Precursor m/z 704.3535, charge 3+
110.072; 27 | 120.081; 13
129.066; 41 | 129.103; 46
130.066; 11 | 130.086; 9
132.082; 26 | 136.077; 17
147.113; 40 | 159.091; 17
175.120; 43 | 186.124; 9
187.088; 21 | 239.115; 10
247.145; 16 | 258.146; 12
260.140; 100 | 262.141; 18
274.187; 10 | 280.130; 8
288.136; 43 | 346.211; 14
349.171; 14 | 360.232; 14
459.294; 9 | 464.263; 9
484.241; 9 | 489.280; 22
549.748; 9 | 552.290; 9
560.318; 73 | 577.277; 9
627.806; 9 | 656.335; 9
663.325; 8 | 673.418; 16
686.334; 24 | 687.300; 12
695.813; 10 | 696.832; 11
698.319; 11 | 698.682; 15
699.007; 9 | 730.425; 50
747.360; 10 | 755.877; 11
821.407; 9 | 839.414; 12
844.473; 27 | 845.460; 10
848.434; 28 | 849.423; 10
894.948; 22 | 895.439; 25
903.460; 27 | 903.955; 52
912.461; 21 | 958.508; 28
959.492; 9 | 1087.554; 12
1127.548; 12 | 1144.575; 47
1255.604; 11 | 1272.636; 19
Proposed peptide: TWQK(+57.02)THQGENNGLANSIR (fair, 80%); alternatively TWQKTH(+57.02)QGENNGLANSIR (speculative, 5%)
From protein: Laminin subunit alpha-3 (LAMA3, Q16787)
Location: 2008-2025
Measured neutral mass: 2110.039 Da
Peaks accounted for for the leading candidate:
110.072; 27 imm(H) | 120.081; 13 unknown
129.066; 41 unknown | 129.103; 46 unknown
130.066; 11 unknown | 130.086; 9 unknown
132.082; 26 unknown | 136.077; 17 unknown
147.113; 40 unknown | 159.091; 17 imm(W)
175.120; 43 y1 | 186.124; 9 unknown
187.088; 21 unknown | 239.115; 10 int. TH
247.145; 16 unknown | 258.146; 12 unknown
260.140; 100 a2 | 262.141; 18 unknown
274.187; 10 unknown | 280.130; 8 unknown
288.136; 43 b2 | 346.211; 14 unknown
349.171; 14 unknown | 360.232; 14 unknown
459.294; 9 unknown | 464.263; 9 unknown
484.241; 9 b7++ | 489.280; 22 y4
549.748; 9 unknown | 552.290; 9 int. QK(+57.02)TH
560.318; 73 y5 | 577.277; 9 b9++
627.806; 9 unknown | 656.335; 9 unknown
663.325; 8 unknown | 673.418; 16 unknown
686.334; 24 unknown | 687.300; 12 unknown
695.813; 10 unknown | 696.832; 11 y13-NH3++
698.319; 11 unknown | 698.682; 15 precursor-NH3+++
699.007; 9 unknown | 730.425; 50 y7
747.360; 10 y14-NH3++ | 755.877; 11 y14++
821.407; 9 b6-H2O | 839.414; 12 b6
844.473; 27 y8 | 845.460; 10 unknown
848.434; 28 y15++ | 849.423; 10 unknown
894.948; 22 unknown | 895.439; 25 unknown
903.460; 27 y16-H2O++ | 903.955; 52 y16-NH3++
912.461; 21 y16++ | 958.508; 28 y9
959.492; 9 unknown | 1087.554; 12 y10
1127.548; 12 y11-NH3 | 1144.575; 47 y11
1255.604; 11 y12-NH3 | 1272.636; 19 y12

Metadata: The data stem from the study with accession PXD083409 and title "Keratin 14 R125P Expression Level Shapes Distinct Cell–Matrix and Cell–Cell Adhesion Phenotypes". Material from Homo sapiens was analysed. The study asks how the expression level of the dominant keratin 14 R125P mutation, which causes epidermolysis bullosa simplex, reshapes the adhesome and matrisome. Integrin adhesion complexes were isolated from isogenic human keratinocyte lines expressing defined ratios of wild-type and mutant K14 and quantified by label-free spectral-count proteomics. Sample details: material: integrin adhesion complexes from keratinocytes; time: 72 h culture; extract: DTBP-crosslinked integrin adhesion complex isolation, in-gel trypsin digestion. The peptides come from proteins digested with trypsin. The data come from Q Exactive HF.